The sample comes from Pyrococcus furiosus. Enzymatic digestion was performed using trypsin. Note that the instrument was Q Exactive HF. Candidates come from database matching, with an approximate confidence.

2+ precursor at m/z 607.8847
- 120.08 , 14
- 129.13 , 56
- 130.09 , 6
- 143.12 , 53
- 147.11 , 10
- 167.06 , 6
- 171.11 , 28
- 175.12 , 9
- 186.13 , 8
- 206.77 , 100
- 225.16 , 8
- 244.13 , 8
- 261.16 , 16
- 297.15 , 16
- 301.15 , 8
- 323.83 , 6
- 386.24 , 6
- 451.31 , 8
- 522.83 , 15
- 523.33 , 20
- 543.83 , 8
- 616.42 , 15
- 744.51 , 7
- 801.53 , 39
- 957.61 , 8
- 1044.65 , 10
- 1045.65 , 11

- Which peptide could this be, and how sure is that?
  GLSGVGKTIVRK
P(correct): 99%

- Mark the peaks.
  147.11  y1+
616.42  y5+
744.51  y6+
801.53  y7+
957.61  y9+
1044.65  y10+
522.83  y10++
171.11  b2+
130.09  y1-NH3+
297.15  b4-H2O+
143.12  a2+
186.13  int. GK
244.13  int. SGV
301.15  int. SGVG
386.24  int. VGKT
1045.65  y10+ iso1

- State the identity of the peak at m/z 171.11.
  At m/z 171.11 the ion is b2+, which denotes the first 2 residues (GL), charge 1+.

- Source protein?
  DNA-directed RNA polymerase subunit Rpo1C (rpo1C, Q8U0M5), residues 227 to 238.